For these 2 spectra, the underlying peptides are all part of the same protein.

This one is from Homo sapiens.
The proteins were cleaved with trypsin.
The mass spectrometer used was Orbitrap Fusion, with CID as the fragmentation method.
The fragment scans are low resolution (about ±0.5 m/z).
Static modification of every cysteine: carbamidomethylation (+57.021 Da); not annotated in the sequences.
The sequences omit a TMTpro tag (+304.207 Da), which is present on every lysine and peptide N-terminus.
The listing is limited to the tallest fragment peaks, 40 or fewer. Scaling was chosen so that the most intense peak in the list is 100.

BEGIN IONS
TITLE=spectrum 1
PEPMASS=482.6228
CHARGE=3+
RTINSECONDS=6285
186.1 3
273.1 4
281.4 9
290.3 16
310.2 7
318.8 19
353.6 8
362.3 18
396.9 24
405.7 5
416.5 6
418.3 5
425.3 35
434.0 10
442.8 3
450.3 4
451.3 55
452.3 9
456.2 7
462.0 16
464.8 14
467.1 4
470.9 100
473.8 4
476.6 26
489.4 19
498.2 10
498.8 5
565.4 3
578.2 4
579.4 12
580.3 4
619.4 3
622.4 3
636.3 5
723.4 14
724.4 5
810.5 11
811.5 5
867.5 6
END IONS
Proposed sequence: LFGTSGQK
Est. probability: 99%
Interpreted peaks: 290.3: y2++; 318.8: y3++; 362.3: y4++ or b4++; 396.9: b5-H2O++; 405.7: b5++; 418.3: b1; 425.3: b6-H2O++; 451.3: y1; 452.3: y1 isotope; 476.6: p-H2O+++; 489.4: b7-H2O++; 498.2: b7++; 565.4: b2; 579.4: y2; 580.3: y2 isotope; 619.4: y3-NH3; 622.4: b3; 636.3: y3; 723.4: y4 or b4; 810.5: b5; 811.5: b5 isotope; 867.5: b6

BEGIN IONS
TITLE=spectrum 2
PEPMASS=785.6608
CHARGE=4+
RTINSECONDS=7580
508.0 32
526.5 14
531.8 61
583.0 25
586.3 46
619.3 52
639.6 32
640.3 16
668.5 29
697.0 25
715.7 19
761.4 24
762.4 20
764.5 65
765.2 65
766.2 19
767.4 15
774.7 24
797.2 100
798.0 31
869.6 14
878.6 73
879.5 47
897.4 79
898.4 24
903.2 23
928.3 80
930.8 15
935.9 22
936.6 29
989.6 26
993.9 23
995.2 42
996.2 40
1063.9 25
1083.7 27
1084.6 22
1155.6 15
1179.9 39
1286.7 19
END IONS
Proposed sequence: ANKEILDEAYVMASVDNPHVCR
Est. probability: 99%
Interpreted peaks: 526.5: b4++; 583.0: b5++; 639.6: b6++; 668.5: y5; 697.0: b7++ or y18+++; 761.4: b8++; 764.5: y6-H2O; 774.7: y13++; 797.2: b9++; 878.6: b10++; 897.4: y7; 898.4: y7 isotope; 903.2: b19+++; 928.3: b11++; 935.9: b20+++; 989.6: b21+++; 993.9: b12++; 1063.9: b14-H2O++; 1083.7: y9; 1084.6: y9 isotope; 1179.9: b16++

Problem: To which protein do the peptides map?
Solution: Epidermal growth factor receptor (EGFR, P00533).

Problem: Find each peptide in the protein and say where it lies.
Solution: LFGTSGQK (480-487), ANKEILDEAYVMASVDNPHVCR (755-776).

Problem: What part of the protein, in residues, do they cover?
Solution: Sequence coverage is 2% (30 of 1210 residues).